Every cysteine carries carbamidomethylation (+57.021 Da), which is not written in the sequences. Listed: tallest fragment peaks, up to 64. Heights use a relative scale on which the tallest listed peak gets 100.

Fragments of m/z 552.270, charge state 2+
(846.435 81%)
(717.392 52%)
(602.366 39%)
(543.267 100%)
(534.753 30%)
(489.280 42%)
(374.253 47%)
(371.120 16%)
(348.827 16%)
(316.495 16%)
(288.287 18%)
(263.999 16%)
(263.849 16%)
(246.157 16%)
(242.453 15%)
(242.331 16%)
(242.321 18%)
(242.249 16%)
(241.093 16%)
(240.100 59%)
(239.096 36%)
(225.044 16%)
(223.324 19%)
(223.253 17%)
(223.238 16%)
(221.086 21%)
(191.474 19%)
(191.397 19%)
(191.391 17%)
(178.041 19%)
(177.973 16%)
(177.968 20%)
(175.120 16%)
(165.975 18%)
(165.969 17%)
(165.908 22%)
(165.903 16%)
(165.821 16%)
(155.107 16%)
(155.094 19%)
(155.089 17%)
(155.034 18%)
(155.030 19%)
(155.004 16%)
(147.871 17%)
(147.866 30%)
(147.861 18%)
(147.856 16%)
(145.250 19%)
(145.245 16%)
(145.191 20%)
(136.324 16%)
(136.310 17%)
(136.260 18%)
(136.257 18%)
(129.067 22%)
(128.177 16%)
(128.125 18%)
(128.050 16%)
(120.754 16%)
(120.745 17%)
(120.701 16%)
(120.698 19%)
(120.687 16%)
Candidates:
#1 EQEDLDKAR (99%)
Mods: none | Molecular formula: C44H74N14O19 | Calculated mass: 1102.5255 Da | Bonds covered: 7 of 8 | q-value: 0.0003 | Measured neutral mass: 1102.525 Da | Order not shown by the fragments: E1-Q2
Marked peaks:
175.120,y1
240.100,b2-H2O
246.157,y2
374.253,y3
489.280,y4
543.267,p-H2O++
602.366,y5
717.392,y6
846.435,y7

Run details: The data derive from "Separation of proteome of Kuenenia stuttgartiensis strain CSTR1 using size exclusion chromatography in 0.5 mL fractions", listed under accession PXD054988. The material is from Candidatus Kuenenia stuttgartensis. The enzyme used for digestion was trypsin. MS/MS on Orbitrap Fusion, fragmentation by HCD.